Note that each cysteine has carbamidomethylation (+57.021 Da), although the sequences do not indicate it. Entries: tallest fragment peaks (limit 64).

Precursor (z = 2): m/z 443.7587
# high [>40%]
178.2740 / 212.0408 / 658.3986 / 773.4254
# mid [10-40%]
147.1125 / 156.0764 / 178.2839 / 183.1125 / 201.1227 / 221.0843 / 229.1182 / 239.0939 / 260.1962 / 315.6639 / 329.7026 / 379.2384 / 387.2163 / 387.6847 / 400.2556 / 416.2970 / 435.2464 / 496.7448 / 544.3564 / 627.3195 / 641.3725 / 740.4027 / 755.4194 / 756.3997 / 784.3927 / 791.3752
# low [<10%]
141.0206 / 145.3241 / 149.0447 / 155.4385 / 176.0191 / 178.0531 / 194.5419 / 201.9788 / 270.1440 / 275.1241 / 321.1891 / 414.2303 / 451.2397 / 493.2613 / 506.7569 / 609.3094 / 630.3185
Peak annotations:
- y1 +K, 147.11
- y2 +L, 260.20
- y3 +R, 416.30
- y4 +Q, 544.36
- y5 +N, 658.40
- y5++, 329.70
- y6 +D, 773.43
- y6++, 387.22
- b2 +LD, 229.12
- b5 +NQR, 627.32
- b6 +L, 740.40
- y5-NH3, 641.37
- y5-NH3++, 321.19
- y6-H2O, 755.42
- y6-NH3, 756.40
- b5-H2O, 609.31
- a2, 201.12
- precursor-NH3++, 435.25
Likeliest peptide: LDNQRLK
Confidence in the match: confident
Modifications: none; Elemental formula: C37H67N13O12; Precursor mass error: -0.4 ppm; Backbone bonds with an ion: 6 of 6; Order not fixed by the main ion series: none

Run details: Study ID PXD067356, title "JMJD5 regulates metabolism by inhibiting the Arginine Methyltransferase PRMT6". The study's record names Homo sapiens and Mus musculus. The peptides come from proteins digested with trypsin. Instrument: Orbitrap Fusion Lumos, HCD.